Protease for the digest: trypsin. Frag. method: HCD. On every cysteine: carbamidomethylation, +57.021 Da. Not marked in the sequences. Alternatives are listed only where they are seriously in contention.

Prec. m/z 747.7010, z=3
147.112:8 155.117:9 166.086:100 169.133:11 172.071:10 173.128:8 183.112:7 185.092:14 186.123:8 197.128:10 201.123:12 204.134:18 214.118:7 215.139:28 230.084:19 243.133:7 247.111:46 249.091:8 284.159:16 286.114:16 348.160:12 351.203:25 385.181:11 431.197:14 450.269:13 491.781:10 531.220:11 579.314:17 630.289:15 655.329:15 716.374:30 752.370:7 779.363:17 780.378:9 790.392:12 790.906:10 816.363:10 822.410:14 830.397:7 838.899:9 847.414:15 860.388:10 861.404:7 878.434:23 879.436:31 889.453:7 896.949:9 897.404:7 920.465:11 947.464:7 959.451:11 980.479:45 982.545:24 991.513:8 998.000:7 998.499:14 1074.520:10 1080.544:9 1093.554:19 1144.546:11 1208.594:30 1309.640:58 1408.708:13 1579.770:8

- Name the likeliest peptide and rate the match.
  VM(+15.99)TTVNGNVTDITYHEVFGK - confident, 99%

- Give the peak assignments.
  1309.640 y11
247.111 b2
980.479 y8
879.436 y7
1208.594 y10
716.374 y6
215.139 int(IT)
351.203 y3
1093.554 y9
204.134 y2
579.314 y5
286.114 int(NGN)
284.159 b3-CH4SO
847.414 y15^2
655.329 y11^2
431.197 b4-H2O
998.499 y18^2 13C
450.269 y4
1408.708 y12
790.392 y14^2
348.160 b3
201.123 int(TV)
385.181 int(VNGN)
531.220 int(TYHE)
816.363 b8-NH3
172.071 int(NG)
197.128 int(IT-H2O)
838.899 y15-NH3^2
896.949 y16^2
147.112 y1
1579.770 y14
249.091 int(M(+15.99)T)
186.123 y2-H2O
173.128 int(TV-CO)
214.118 int(VN)
998.000 y18^2
183.112 b2-CH4SO
947.464 y17^2

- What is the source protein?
  Uncharacterized protein rhs family (rhs family, Q68VD7, Bdellovibrio bacteriovorus), residues 361 to 380 (not unique: other genes encoding it, 2).

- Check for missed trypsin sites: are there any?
  There are none.

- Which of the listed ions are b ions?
  b2 and b3.

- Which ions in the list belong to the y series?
  y1, y2, y3, y4, y5, y6, y7, y8, y9, y10, y11, y12, y14, y15, y16, y17 and y18.